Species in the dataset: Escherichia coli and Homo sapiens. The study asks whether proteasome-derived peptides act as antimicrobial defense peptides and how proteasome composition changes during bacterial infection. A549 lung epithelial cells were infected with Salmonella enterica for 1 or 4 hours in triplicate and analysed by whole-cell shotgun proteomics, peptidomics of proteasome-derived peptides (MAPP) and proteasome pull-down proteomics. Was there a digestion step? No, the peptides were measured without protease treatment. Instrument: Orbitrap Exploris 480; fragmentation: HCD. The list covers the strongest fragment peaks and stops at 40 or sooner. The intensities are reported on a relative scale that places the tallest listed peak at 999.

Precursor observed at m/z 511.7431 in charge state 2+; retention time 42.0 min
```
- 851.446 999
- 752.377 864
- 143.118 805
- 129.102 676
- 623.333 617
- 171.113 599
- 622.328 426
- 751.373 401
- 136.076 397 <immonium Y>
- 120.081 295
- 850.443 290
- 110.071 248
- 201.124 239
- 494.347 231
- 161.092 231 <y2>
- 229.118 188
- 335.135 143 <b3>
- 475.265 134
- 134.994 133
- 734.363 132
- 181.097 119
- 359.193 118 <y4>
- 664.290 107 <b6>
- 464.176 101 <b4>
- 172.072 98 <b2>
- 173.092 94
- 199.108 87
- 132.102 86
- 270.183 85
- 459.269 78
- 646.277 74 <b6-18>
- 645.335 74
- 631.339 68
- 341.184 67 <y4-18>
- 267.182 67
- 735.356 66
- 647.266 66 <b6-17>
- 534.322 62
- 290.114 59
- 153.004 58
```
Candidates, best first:
1. NGYELSPTAA - probable
Modified residues: none | Protein match: Proteasome subunit beta type-2 (PSMB2, P49721) | Neutral mass: 1021.472 Da | Stretches of unproven order: N1-G2, L5-S6, P7-T8
Likely also present: AVVEFSRNV (2+), giving b2 171.113, b3 270.183, y4 475.265, y5 622.328, y6 751.373, y7 850.443